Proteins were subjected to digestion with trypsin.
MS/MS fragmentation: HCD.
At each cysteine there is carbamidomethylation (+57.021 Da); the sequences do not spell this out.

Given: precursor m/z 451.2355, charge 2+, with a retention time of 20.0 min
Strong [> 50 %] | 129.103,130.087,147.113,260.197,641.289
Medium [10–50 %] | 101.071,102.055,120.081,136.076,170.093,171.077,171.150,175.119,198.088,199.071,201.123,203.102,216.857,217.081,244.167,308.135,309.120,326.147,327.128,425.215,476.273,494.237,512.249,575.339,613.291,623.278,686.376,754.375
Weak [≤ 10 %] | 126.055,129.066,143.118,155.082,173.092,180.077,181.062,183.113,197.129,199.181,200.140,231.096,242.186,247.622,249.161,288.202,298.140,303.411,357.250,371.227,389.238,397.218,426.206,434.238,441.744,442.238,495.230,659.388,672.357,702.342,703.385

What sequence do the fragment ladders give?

The precursor at m/z 451.2355 with charge 2+ has a neutral mass of 900.456 Da.

From the C-terminus, the y series, with water plus one proton (19.018) as its origin:
y1 147.113: +128.095 = K
y2 260.197: +113.084 = L/I
y3 389.238: +129.041 = E
y4 476.273: +87.035 = S
y5 575.339: +99.066 = V
Intact peptide (MH+) less the final y ion: 326.12 = perhaps Y + Y

Reading from the N-terminal end, the b series starts at a proton (1.007):
b 199.071: +198.064 = a gap, left open
b 327.128: +128.057 = Q

The steps fix [198.064]QVSELK, where a mass stands for residues that they leave open. Each L may be isoleucine.

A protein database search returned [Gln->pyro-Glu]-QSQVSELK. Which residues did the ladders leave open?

198.064 = [Gln->pyro-Glu]-QS (calculated 198.064)
Whole peptide: calculated 900.455 Da, measured 900.456.

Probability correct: 99%
Fragment ions: y1 +K 147.113, y2 +L 260.197, y3 +E 389.238, y4 +S 476.273, y5 +V 575.339, b2 +[Gln->pyro-Glu]-QS 199.071, b3 +Q 327.128, y1-H2O 129.103, y1-NH3 130.087, y2-H2O 242.186, y3-H2O 371.227, y6-NH3 686.376, b2-H2O 181.062, b3-H2O 309.120, a2 171.077, Imm-Q 101.071, Imm-E 102.055